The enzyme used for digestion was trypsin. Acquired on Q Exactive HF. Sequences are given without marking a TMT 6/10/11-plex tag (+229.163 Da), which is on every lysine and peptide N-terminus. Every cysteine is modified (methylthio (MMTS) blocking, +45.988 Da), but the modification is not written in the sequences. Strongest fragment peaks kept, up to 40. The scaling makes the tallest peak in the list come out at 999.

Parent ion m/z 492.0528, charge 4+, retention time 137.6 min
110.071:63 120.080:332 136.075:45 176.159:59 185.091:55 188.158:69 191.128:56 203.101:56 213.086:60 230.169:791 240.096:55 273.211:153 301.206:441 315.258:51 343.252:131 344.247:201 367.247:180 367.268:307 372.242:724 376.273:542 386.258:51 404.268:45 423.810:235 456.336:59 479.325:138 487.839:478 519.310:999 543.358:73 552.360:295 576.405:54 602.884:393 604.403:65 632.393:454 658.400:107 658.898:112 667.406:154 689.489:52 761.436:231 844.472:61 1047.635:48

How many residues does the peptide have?
The peptide has 11 residues.

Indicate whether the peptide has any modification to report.
The answer is no.

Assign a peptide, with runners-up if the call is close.
- AAFLETEQLKK - 99%

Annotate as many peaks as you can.
376.27,y1
367.27,y2^2
423.81,y3^2
487.84,y4^2
552.36,y5^2
602.88,y6^2
667.41,y7^2
301.21,b1
372.24,b2
519.31,b3
632.39,b4
761.44,b5
479.33,y4-NH3^2
543.36,y5-H2O^2
658.40,y7-H2O^2
844.47,b6-H2O
273.21,a1
344.25,a2
604.40,a4
120.08,imm. F
230.17,intact tag
658.90,y7-H2O^2 13C